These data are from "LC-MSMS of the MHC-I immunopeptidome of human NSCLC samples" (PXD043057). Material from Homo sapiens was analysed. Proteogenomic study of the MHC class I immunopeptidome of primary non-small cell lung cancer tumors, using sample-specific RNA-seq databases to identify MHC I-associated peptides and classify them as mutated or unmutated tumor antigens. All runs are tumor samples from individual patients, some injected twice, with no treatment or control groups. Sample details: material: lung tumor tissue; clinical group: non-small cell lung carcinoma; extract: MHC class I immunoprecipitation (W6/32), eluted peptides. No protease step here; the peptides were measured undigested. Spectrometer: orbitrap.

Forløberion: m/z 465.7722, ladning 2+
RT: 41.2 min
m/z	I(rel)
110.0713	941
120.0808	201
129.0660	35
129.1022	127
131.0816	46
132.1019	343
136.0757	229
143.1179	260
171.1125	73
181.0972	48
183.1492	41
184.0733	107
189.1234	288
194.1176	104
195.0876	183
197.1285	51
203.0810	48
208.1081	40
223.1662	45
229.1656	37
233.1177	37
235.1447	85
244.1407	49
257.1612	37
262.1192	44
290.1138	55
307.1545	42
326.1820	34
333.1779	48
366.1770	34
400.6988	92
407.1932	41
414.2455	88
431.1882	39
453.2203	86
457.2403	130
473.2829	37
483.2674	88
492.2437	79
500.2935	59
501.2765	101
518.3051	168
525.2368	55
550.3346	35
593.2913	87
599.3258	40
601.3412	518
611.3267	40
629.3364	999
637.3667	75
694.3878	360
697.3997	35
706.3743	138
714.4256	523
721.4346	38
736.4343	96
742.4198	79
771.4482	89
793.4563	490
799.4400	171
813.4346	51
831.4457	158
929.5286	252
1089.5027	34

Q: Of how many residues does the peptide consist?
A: 9 residues long.

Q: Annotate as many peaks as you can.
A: 132.1019 = y1; 171.1125 = y2-H2O; 189.1234 = y2; 244.1407 = b2; 326.1820 = b3-NH3; 414.2455 = b4; 473.2829 = a5; 483.2674 = b5-H2O; 501.2765 = b5; 601.3412 = a6; 611.3267 = b6-H2O; 629.3364 = b6; 714.4256 = a7; 742.4198 = b7; 771.4482 = a8; 799.4400 = b8

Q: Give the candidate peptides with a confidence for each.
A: SRVASQIGL
Match confidence: 99%